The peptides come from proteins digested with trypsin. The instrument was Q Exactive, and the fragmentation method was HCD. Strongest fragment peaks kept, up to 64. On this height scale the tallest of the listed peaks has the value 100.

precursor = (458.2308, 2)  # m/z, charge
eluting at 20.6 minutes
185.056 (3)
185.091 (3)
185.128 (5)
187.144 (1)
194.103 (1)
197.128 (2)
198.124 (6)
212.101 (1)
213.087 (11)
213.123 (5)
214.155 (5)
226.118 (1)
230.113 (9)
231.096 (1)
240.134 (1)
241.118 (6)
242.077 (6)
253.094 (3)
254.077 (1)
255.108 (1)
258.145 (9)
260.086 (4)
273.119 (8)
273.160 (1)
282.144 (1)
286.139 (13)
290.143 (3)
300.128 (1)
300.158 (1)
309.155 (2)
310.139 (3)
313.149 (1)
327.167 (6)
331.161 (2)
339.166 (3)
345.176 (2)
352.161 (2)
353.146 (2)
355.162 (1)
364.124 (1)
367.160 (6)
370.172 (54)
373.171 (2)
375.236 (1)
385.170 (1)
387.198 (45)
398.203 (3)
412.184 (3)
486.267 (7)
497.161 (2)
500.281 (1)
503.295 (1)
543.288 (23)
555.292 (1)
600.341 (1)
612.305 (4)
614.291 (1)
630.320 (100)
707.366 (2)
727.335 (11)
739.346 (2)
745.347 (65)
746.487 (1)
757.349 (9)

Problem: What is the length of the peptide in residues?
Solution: 8 residues.

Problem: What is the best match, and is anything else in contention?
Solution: (+57.02)-LDSGVPDR - 85% / something else - 15%

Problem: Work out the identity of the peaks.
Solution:
y2+	290.143
y3+	387.198
y4+	486.267
y5+	543.288
y6+	630.320
y7+	745.347
b2+	286.139
b3+	373.171
y2-NH3+	273.119
y3-NH3+	370.172
y6-H2O+	612.305
y7-H2O+	727.335
b3-H2O+	355.162
b4-H2O+	412.184
a2+	258.145
a3+	345.176
internal PD-CO	185.091
internal VP	197.128
internal PD	213.087
internal DSG-H2O	242.077
internal DSG	260.086

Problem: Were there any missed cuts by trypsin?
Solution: Count: 0.